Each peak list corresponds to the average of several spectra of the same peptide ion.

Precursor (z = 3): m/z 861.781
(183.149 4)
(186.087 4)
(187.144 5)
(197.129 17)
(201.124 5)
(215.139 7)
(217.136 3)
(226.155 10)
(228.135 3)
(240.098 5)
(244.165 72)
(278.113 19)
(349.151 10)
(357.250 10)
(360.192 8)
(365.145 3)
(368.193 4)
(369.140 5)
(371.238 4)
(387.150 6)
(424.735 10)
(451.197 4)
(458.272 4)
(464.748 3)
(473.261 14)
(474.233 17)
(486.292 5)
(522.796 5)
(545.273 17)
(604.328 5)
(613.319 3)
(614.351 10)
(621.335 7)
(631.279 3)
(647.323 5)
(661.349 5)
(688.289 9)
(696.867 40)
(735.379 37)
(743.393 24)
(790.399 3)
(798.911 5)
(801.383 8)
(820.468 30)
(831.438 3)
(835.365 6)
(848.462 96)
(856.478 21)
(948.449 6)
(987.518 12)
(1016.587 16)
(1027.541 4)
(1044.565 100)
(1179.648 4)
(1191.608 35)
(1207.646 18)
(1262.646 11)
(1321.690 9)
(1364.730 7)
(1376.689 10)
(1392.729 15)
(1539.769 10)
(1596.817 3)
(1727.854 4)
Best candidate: RTISYNLPVYNAFGMIEQEIPK
Match probability: 0.99
Modifications: none
Elemental formula: C118H183N29O34S
Calculated monoisotopic mass: 2582.3203 Da
Matched intensity: 79%
Bonds covered: 17 of 21
Order not shown by the fragments: R1-I3, F13-G14, P21-K22
Peak assignments:
ion	m/z
int NA	186.087
int TI-CO	187.144
int PV	197.129
int IS	201.124
int TI	215.139
y2-H2O	226.155
int NL	228.135
y2	244.165
int YN	278.113
int YNA	349.151
y3	357.250
int PVY	360.192
int SYN	365.145
b6^2	368.193
int EQE-H2O	369.140
b3	371.238
int EQE	387.150
b7^2	424.735
b4	458.272
b8-NH3^2	464.748
b8^2	473.261
int PVYN	474.233
y4	486.292
b9^2	522.796
int PVYNA	545.273
b10^2	604.328
y5	614.351
b5	621.335
b11^2	661.349
b12^2	696.867
b6	735.379
y6	743.393
b14-NH3^2	790.399
b14^2	798.911
a7	820.468
b7-NH3	831.438
b7	848.462
y7	856.478
y8	987.518
a10	1179.648
y10	1191.608
b10	1207.646
y11	1262.646
b11	1321.690
a12	1364.730
y12	1376.689
b12	1392.729
b14	1596.817
b15	1727.854

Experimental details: Species of origin: Escherichia coli. Fragmentation mode: HCD.